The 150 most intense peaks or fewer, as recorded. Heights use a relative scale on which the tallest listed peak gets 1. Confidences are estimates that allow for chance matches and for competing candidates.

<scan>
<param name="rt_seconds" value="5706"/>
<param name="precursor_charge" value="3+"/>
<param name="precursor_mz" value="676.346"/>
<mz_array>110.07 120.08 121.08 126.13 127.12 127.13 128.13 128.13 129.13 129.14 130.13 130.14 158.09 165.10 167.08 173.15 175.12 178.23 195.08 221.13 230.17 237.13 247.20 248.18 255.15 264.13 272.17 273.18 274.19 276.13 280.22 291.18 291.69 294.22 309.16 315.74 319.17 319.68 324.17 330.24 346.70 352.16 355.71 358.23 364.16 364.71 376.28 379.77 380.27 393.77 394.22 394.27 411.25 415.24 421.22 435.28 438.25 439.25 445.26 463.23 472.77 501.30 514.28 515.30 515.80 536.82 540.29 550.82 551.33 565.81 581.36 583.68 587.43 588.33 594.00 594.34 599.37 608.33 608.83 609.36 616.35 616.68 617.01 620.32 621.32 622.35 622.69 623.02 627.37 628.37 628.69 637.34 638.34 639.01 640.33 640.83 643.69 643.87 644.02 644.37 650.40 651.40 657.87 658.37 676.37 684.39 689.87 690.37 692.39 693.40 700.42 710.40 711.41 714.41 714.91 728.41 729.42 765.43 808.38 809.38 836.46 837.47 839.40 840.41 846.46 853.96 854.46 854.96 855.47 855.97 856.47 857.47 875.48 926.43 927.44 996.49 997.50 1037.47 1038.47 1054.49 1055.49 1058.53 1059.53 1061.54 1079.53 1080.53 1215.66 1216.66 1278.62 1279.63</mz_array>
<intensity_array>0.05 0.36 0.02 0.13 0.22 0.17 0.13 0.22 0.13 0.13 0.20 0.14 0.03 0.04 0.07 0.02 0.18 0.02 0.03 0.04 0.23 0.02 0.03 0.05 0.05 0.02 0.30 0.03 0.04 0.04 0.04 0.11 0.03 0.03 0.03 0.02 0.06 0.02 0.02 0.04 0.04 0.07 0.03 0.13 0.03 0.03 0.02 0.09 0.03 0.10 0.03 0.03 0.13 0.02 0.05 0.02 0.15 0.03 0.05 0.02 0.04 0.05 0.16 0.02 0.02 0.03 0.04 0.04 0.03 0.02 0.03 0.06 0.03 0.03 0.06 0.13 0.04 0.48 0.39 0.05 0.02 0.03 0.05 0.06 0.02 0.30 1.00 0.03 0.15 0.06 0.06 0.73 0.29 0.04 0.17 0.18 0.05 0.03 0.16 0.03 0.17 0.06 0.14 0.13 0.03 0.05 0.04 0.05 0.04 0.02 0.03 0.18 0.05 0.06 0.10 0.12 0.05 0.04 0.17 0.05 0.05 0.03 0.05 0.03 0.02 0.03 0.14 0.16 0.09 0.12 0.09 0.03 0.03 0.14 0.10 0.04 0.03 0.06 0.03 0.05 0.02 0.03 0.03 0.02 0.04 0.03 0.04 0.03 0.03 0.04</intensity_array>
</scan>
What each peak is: 175.12 -> y1 +R; 272.17 -> y2 +P; 587.43 -> b1 +(+229.16)-K(+229.16); 294.22 -> b1^2; 393.77 -> b3^2 +AQ; 640.33 -> b7^2; 689.87 -> b8^2 +V; 158.09 -> y1-NH3; 255.15 -> y2-NH3; 438.25 -> y4-H3PO4; 551.33 -> y5-H3PO4; 650.40 -> y6-H3PO4; 765.43 -> y7-H3PO4; 836.46 -> y8-H3PO4; 996.49 -> y9-H3PO4; 1215.66 -> b7-CH4SO; 643.69 -> precursor-H3PO4^3; 230.17 -> cleaved tag; 126.13 -> reporter ion; 127.12 -> reporter ion; 127.13 -> reporter ion; 128.13 -> reporter ion; 128.13 -> reporter ion; 129.13 -> reporter ion; 129.14 -> reporter ion; 130.13 -> reporter ion; 130.14 -> reporter ion; 273.18 -> y2 iso1; 394.27 -> b3^2 iso1; 439.25 -> y4-H3PO4 iso1; 640.83 -> b7^2 iso1; 651.40 -> y6-H3PO4 iso1; 690.37 -> b8^2 iso1; 837.47 -> y8-H3PO4 iso1; 997.50 -> y9-H3PO4 iso1; 1216.66 -> b7-CH4SO iso1
What it could be:
#1 (+229.16)-K(+229.16)AQM(+15.99)C(+57.02)ADVLPS(+79.97)PR (99%)
Elemental formula: C77[13C]8H146N21[15N]2O27PS2; Backbone bonds with an ion: 6 of 12; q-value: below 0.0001; Protein match: DNA topoisomerase 2-alpha (Top2a, Q01320); Species: Mus musculus; Order taken from the database: A2-Q3, M4-D7, L9-S11

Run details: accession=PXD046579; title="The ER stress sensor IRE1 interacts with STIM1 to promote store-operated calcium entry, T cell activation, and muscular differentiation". Taxonomy: Mus musculus. Proteolysis: trypsin. Spectra were acquired by HCD fragmentation; the instrument was Orbitrap Fusion Lumos.